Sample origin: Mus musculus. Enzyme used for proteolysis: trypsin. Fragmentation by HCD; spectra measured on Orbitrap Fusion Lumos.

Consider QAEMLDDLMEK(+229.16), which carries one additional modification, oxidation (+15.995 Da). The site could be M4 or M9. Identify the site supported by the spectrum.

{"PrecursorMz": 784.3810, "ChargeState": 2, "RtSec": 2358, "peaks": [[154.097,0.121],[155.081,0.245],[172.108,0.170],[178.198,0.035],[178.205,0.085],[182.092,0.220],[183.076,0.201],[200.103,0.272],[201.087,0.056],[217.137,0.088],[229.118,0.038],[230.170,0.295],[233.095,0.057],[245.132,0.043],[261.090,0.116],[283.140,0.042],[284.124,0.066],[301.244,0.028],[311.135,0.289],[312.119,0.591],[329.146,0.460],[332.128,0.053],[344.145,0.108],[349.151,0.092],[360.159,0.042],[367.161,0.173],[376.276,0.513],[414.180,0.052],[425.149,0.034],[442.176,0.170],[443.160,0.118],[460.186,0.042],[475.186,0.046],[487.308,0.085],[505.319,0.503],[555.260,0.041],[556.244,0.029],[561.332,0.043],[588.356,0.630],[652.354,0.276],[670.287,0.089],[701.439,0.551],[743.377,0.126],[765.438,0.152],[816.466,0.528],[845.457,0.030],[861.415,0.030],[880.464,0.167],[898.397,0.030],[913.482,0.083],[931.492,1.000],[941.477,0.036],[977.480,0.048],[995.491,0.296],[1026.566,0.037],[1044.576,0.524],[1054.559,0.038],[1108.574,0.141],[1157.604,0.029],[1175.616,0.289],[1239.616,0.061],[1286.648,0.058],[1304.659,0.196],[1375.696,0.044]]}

The modification is on M9: QAEMLDDLM(+15.99)EK(+229.16). y3 at 652.354, y5 at 880.464 and y6 at 995.491 will fit M9 but will not fit M4.

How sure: high
Peak labels:
- 172.108: a2
- 182.092: b2-H2O
- 183.076: b2-NH3
- 200.103: b2
- 201.087: AE internal
- 217.137: ML-CO internal
- 229.118: LD internal
- 230.170: tag ion
- 233.095: EM-CO internal
- 245.132: ML internal
- 261.090: EM internal
- 311.135: b3-H2O
- 312.119: b3-NH3
- 329.146: b3
- 332.128: AEM internal
- 344.145: LDD internal
- 360.159: MLD internal
- 376.276: y1
- 442.176: b4-H2O
- 443.160: b4-NH3
- 460.186: b4
- 475.186: MLDD internal
- 487.308: y2-H2O
- 505.319: y2
- 555.260: b5-H2O
- 556.244: b5-NH3
- 588.356: y3-CH4SO
- 652.354: y3
- 670.287: b6-H2O
- 701.439: y4-CH4SO
- 765.438: y4
- 816.466: y5-CH4SO
- 880.464: y5
- 898.397: b8-H2O
- 931.492: y6-CH4SO
- 977.480: y6-H2O
- 995.491: y6
- 1044.576: y7-CH4SO
- 1108.574: y7
- 1175.616: y8-CH4SO
- 1239.616: y8
- 1304.659: y9-CH4SO
- 1375.696: y10-CH4SO